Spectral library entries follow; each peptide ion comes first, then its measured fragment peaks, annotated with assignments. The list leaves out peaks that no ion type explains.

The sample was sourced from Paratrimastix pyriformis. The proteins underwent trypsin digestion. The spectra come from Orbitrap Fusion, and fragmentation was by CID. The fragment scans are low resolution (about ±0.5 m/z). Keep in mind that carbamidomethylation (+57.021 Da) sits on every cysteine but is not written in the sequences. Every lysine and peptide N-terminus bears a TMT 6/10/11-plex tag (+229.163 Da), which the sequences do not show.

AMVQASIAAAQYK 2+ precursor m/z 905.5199
301.31	32	b1
376.38	50	y1
404.36	23	a2
432.28	62	b2
433.30	17	b2 isotope
503.28	19	a3
531.37	72	b3
532.46	28	b3 isotope
539.30	52	y2
540.41	16	y2 isotope
650.48	24	y3-NH3
659.29	100	b4
660.37	33	b4 isotope
667.37	58	y3
668.30	21	y3 isotope
730.42	72	b5
731.41	35	b5 isotope
738.33	59	y4
792.33	14	y5-NH3
799.42	24	b6-H2O
809.44	72	y5
817.30	63	b6
818.35	30	b6 isotope
880.50	95	y6
912.36	23	b7-H2O
930.38	37	b7
993.59	32	y7
1001.53	53	b8
1072.66	40	b9
1080.67	55	y8
1143.64	29	b10
1151.70	42	y9
1271.68	23	b11
1279.80	37	y10
1378.92	15	y11
1509.75	15	y12
Est. probability: 99%